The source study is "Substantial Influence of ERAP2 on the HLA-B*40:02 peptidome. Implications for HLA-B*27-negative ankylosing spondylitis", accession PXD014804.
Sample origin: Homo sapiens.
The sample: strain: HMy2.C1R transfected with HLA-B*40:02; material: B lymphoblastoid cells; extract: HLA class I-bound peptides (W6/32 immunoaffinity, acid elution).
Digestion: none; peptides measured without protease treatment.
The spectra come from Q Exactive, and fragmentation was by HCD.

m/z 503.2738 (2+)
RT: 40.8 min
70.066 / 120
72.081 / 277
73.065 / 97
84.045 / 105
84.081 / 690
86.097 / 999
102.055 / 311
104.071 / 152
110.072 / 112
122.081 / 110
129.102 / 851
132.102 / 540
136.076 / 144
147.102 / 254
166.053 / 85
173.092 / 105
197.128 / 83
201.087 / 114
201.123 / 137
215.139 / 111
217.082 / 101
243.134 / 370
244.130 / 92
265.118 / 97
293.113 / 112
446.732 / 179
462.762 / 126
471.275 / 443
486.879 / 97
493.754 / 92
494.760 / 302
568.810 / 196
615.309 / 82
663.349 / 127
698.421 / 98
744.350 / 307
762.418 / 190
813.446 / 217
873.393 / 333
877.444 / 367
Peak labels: immonium L/I (86.097), immonium K-NH3 (84.081), y(1) (132.102), precursor-CH4SO^2 (471.275), y(7) (877.444), immonium E (102.055), precursor-NH3^2 (494.760), immonium V (72.081), y(7)-CH4SO (813.446), y(6) (762.418), y(5) (663.349), immonium E-H2O (84.045), y(6)-CH4SO (698.421), b(2) (244.130)
Top hit: KDVEM[Oxidation]VRL (prob. 99%)
Modified residues: oxidation on M5
Elemental formula: C42H76N12O14S
Precursor error: +0.6 ppm
Explained intensity: 51%
Bonds covered: 4 of 7
Protein match: NF-kappa-B inhibitor beta (NFKBIB, Q15653)
Location: 218-225
Protein's organism: Homo sapiens
Precursor neutral mass: 1004.533 Da